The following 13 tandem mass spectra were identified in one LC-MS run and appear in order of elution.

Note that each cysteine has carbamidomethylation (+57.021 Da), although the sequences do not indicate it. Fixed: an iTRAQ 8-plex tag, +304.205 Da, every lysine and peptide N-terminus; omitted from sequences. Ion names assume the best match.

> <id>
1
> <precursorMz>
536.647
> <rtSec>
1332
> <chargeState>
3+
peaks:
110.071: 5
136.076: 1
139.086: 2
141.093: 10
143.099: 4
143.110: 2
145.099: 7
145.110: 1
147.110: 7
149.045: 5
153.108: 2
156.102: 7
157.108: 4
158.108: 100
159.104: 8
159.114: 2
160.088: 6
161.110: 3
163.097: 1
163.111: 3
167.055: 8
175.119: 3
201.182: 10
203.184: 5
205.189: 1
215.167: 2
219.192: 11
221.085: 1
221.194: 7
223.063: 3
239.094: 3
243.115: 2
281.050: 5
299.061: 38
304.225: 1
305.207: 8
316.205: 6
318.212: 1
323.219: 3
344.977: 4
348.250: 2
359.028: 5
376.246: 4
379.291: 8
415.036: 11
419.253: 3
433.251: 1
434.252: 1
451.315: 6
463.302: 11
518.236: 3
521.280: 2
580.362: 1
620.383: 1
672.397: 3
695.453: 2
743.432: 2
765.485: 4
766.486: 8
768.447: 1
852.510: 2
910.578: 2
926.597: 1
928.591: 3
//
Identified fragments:
451.315  y1 +K
580.362  y2 +E
768.447  y4 +ST
433.251  y5²⁺ +P
419.253  b2 +GG
672.397  b5 +PVG
743.432  b6 +A
Sequence: GGPVGAPSTEK, fairly confident

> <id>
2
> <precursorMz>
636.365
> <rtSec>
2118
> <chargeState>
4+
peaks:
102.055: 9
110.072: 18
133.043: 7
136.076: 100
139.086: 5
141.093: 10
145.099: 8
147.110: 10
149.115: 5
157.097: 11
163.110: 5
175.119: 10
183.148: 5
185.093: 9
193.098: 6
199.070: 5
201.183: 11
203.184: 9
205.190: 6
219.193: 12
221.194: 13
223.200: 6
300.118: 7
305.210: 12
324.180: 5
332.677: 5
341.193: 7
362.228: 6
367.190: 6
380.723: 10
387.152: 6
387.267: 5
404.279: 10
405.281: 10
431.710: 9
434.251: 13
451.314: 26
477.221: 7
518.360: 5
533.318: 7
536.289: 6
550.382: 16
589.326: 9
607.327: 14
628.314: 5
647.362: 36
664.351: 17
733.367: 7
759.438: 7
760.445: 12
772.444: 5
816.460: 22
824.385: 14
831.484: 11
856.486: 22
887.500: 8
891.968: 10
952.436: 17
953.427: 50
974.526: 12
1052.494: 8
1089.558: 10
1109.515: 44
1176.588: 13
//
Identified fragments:
451.314  y1 +K
550.382  y2 +V
772.444  y12²⁺
856.486  y14²⁺ +PA
434.251  b1 +E
533.318  b2 +V
647.362  b3 +N
760.445  b4 +L
831.484  b5 +A
891.968  b15²⁺
102.055  immonium E
305.210  tag ion
Sequence: EVNLAPAGAERPSADPIVK, confident

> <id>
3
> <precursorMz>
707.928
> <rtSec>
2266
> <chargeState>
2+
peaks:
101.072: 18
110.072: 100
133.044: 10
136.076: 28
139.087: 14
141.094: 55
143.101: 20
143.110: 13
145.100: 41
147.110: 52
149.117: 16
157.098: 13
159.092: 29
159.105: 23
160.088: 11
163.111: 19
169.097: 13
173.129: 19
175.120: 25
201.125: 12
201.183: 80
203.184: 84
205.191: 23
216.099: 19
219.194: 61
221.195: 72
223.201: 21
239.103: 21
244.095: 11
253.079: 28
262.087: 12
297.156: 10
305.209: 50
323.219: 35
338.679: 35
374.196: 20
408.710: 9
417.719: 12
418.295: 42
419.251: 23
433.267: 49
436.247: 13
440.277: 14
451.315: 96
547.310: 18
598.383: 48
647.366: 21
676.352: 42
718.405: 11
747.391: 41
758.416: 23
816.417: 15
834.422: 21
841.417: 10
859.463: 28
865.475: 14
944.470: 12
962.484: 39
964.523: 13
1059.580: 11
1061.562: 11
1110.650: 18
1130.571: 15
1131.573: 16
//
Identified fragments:
451.315  y1 +K
419.251  b1 +N
647.366  b3 +ID
718.405  b4 +A
865.475  b5 +F
964.523  b6 +V
305.209  tag ion
Sequence: NIDAFVK, fairly confident

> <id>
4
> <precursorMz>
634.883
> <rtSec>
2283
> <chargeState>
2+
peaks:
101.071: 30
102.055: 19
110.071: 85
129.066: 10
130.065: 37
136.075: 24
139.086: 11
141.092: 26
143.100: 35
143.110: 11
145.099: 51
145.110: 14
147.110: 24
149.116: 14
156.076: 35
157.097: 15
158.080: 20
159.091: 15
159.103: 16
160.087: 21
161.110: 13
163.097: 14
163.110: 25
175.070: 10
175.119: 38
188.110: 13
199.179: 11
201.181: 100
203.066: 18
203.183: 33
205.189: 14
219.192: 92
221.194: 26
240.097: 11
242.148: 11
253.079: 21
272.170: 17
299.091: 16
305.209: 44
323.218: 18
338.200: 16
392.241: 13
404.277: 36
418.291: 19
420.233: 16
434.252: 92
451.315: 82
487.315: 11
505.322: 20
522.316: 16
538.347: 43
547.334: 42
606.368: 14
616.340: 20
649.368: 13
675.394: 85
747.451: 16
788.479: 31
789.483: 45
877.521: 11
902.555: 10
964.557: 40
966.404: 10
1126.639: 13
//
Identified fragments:
175.119  y1 +R
272.170  y2 +P
522.316  y4 +HL
877.521  y7 +ILE
392.241  b1 +S
505.322  b2 +I
747.451  b4 +LE
487.315  b2-H2O
102.055  immonium E
110.071  immonium H
305.209  tag ion
Sequence: SILEHLPR, fairly confident

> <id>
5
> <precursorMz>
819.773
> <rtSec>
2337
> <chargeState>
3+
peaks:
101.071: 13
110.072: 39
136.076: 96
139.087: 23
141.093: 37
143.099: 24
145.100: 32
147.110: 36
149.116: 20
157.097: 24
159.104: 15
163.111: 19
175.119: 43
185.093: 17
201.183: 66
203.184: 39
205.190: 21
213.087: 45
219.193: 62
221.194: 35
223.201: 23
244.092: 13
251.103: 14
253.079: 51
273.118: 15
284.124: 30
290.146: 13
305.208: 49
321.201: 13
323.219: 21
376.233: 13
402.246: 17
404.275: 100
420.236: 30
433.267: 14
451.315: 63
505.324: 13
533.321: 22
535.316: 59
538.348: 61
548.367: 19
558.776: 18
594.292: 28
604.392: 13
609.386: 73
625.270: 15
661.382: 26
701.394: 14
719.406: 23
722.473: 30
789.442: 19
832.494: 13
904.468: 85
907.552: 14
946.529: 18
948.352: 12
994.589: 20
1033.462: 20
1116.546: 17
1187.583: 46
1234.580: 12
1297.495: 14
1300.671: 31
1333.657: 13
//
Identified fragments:
451.315  y1 +K
538.348  y2 +S
609.386  y3 +A
722.473  y4 +L
907.552  y6 +GQ
994.589  y7 +S
420.236  b1 +D
533.321  b2 +L
661.382  b3 +Q
789.442  b4 +Q
904.468  b5 +D
1116.546  b7 +PD
1187.583  b8 +A
1300.671  b9 +L
505.324  a2
273.118  int SGQ
284.124  int PDA
101.071  immonium Q
136.076  immonium Y
Sequence: DLQQDPDALYSGQLASK, confident

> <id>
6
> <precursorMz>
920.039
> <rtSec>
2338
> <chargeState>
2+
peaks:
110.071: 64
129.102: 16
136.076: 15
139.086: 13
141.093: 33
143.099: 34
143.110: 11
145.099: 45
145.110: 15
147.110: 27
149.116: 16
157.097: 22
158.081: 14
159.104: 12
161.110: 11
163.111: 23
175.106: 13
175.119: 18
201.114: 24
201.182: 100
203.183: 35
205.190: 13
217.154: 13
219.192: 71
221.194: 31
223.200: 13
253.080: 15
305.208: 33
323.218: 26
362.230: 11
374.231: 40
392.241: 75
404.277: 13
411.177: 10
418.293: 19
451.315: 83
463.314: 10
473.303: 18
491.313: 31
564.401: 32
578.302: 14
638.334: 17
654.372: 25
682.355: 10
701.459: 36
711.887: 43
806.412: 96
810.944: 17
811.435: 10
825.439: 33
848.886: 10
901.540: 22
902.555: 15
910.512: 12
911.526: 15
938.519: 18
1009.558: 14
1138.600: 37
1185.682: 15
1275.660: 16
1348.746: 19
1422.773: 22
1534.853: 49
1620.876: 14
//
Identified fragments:
451.315  y1 +K
564.401  y2 +L
701.459  y3 +H
901.540  y5 +AE
1185.682  y8 +GNI
1348.746  y9 +Y
392.241  b1 +S
491.313  b2 +V
654.372  b3 +Y
825.439  b5 +GN
938.519  b6 +I
1009.558  b7 +A
1138.600  b8 +E
1275.660  b9 +H
638.334  b9²⁺
473.303  b2-H2O
463.314  a2
911.526  precursor-NH3²⁺
110.071  immonium H
136.076  immonium Y
Sequence: SVYGNIAEHLK, fairly confident

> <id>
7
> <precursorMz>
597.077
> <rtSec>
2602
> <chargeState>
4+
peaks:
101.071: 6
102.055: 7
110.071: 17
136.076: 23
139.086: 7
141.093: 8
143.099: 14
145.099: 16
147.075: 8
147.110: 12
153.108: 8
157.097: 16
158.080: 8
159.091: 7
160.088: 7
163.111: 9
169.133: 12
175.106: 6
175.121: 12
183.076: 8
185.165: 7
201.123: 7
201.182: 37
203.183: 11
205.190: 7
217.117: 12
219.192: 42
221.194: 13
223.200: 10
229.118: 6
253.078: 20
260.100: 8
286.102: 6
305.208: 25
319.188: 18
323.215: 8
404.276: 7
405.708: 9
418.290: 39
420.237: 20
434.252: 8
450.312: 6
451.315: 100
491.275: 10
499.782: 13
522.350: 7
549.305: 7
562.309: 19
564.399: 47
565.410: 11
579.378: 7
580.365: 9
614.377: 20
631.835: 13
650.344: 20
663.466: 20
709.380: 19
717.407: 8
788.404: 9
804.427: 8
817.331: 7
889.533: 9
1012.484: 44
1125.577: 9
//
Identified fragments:
451.315  y1 +K
614.377  y2 +Y
420.237  b1 +D
499.782  b6²⁺
549.305  b7²⁺ +V
650.344  b9²⁺ +SD
788.404  b11²⁺ +FE
491.275  b6-NH3²⁺
101.071  immonium Q
102.055  immonium E
110.071  immonium H
136.076  immonium Y
305.208  tag ion
Sequence: DILSHQVSDFEPVYK, confident

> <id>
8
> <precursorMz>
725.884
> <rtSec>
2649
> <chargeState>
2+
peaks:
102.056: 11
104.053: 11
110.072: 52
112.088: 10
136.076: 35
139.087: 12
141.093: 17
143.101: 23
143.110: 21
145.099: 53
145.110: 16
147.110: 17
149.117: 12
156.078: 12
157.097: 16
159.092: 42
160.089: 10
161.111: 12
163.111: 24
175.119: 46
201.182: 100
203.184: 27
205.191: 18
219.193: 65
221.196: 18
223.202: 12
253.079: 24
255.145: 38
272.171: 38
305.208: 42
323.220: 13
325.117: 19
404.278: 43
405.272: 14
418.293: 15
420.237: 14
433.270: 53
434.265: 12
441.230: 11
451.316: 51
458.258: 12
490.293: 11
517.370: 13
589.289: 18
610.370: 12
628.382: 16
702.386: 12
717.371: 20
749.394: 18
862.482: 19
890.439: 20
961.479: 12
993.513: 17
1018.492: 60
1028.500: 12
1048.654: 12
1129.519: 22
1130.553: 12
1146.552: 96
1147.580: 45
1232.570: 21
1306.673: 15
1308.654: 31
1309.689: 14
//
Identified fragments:
175.119  y1 +R
272.171  y2 +P
458.258  y3 +W
589.289  y4 +M
702.386  y5 +I
890.439  y7 +GM
961.479  y8 +A
1018.492  y9 +G
433.270  b1 +Q
490.293  b2 +G
749.394  b5 +AGM
862.482  b6 +I
993.513  b7 +M
255.145  y2-NH3
441.230  y3-NH3
405.272  a1
717.371  precursor-NH3²⁺
104.053  immonium M
112.088  immonium R-NH3
159.092  immonium W
Sequence: QGAGMIMWPR, confident

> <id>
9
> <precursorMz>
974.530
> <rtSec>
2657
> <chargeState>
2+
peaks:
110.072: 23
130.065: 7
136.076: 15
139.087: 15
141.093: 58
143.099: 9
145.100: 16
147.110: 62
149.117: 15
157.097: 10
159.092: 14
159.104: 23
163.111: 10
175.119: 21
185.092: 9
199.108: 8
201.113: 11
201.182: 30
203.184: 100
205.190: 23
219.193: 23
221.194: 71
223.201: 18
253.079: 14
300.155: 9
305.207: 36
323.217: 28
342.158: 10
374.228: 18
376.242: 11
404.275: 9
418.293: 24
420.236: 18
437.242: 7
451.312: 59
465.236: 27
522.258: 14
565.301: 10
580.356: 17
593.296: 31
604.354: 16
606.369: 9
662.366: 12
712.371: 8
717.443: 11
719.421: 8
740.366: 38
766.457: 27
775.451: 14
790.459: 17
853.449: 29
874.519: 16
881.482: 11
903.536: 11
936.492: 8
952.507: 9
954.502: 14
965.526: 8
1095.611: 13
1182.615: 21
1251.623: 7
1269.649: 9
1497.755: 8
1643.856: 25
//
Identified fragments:
451.312  y1 +K
580.356  y2 +E
766.457  y4 +SV
881.482  y5 +D
1095.611  y7 +TL
465.236  b1 +C
522.258  b2 +G
593.296  b3 +A
740.366  b4 +F
853.449  b5 +I
954.502  b6 +T
1182.615  b8 +LD
1269.649  b9 +S
1497.755  b11 +VE
936.492  b6-H2O
1251.623  b9-H2O
437.242  a1
565.301  a3
712.371  a4
965.526  precursor-H2O²⁺
Sequence: CGAFITLDSVEK, confident

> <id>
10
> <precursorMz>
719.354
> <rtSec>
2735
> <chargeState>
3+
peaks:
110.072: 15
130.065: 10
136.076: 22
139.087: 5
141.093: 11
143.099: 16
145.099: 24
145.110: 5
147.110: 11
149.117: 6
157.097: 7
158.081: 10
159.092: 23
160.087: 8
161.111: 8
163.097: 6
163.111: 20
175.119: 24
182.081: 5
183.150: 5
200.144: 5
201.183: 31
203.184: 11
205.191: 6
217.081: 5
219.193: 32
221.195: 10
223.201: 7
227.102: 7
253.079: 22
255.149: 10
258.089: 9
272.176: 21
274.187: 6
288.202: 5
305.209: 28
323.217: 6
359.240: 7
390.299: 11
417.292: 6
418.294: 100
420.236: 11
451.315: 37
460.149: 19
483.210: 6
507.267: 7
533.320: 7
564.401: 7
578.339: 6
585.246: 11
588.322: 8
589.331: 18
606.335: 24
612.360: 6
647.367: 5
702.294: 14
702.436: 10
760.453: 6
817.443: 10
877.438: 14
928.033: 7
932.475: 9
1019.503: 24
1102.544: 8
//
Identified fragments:
175.119  y1 +R
288.202  y2 +L
359.240  y3 +A
589.331  y5 +TE
817.443  y7 +DI
932.475  y8 +D
1019.503  y9 +S
418.294  b1 +I
877.438  b5
1102.544  y10-CH4SO
390.299  a1
460.149  int PCSD
Sequence: IPCSDLM[Oxidation]SDDITEALR, confident

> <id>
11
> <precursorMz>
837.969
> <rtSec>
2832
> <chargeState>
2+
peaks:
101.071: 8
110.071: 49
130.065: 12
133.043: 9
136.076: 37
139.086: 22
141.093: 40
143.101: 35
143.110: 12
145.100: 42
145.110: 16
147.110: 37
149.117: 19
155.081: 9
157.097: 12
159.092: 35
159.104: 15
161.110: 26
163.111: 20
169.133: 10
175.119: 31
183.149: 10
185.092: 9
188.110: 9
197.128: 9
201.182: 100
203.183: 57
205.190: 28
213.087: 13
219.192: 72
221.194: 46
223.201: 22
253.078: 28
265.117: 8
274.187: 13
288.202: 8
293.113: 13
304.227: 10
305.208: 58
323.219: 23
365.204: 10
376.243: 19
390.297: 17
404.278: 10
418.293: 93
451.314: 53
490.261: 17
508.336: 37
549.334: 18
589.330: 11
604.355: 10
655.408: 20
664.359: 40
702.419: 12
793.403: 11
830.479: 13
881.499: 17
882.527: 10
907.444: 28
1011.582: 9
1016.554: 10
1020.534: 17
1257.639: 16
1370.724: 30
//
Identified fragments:
451.314  y1 +K
508.336  y2 +G
655.408  y3 +F
882.527  y5 +NL
1011.582  y6 +E
1257.639  y8 +MD
418.293  b1 +I
549.334  b2 +M
664.359  b3 +D
793.403  b4 +E
907.444  b5 +N
1020.534  b6 +L
390.297  a1
Sequence: IMDENLFGK, confident

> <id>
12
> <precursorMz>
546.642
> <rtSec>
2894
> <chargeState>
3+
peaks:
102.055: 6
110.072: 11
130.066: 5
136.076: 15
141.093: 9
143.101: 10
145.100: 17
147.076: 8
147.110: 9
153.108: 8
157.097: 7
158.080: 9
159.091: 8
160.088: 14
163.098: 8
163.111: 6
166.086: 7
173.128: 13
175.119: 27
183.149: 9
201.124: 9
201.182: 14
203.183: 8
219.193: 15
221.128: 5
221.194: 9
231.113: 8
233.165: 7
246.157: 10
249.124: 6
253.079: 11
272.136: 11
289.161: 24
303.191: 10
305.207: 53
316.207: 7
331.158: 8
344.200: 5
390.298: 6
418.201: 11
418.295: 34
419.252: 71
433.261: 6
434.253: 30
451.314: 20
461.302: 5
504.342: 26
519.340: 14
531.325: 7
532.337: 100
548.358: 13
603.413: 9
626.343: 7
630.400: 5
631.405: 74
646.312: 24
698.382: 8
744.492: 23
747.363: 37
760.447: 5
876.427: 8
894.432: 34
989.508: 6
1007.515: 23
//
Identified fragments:
175.119  y1 +R
289.161  y2 +N
418.201  y3 +E
646.312  y5 +VE
747.363  y6 +T
894.432  y7 +F
1007.515  y8 +I
419.252  b1 +N
532.337  b2 +L
631.405  b3 +V
744.492  b4 +I
272.136  y2-NH3
876.427  y7-H2O
989.508  y8-H2O
504.342  a2
603.413  a3
173.128  int TV-CO
201.124  int TV
221.128  int FT-CO
231.113  int FT-H2O
249.124  int FT
102.055  immonium E
Sequence: NLVIFTVEENR, confident

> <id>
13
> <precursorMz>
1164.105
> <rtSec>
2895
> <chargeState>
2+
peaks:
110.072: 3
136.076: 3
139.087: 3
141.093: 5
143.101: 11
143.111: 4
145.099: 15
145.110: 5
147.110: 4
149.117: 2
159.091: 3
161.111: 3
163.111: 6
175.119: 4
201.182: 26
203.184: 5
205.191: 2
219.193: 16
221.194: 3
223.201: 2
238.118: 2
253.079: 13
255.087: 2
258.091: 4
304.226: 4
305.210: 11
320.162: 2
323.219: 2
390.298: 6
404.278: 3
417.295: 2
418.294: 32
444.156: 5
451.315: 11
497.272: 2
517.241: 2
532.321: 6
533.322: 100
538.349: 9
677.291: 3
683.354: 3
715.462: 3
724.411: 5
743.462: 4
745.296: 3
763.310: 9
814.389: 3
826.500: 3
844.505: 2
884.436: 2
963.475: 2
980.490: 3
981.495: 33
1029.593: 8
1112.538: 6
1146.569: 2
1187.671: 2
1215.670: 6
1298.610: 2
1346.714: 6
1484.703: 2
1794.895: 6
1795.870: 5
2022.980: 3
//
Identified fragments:
451.315  y1 +K
538.349  y2 +S
724.411  y4 +GE
884.436  y5 +C
981.495  y6 +P
1112.538  y7 +M
1298.610  y8 +W
1794.895  y13
418.294  b1 +L
533.322  b2 +D
743.462  b4 +PL
844.505  b5 +T
1029.593  b7 +GQ
1215.670  b8 +W
1346.714  b9 +M
963.475  y6-H2O
826.500  b5-H2O
390.298  a1
715.462  a4
1187.671  a8
258.091  int PC
444.156  int PCGE
497.272  int PLTGQ
683.354  int PLTGQW
159.091  immonium W
305.210  tag ion
Sequence: LDPLTGQWMPCGESK, confident

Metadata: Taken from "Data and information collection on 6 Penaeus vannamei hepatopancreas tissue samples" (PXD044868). Sample source (organism): Penaeus vannamei. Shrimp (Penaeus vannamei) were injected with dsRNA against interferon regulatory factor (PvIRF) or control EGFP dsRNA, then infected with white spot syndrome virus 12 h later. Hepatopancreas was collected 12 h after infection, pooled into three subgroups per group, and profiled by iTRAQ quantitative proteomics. Recorded for this sample: material: hepatopancreas; treatment: white spot syndrome virus infection; time: 12 h post infection. Digested with trypsin. The instrument was Q Exactive HF.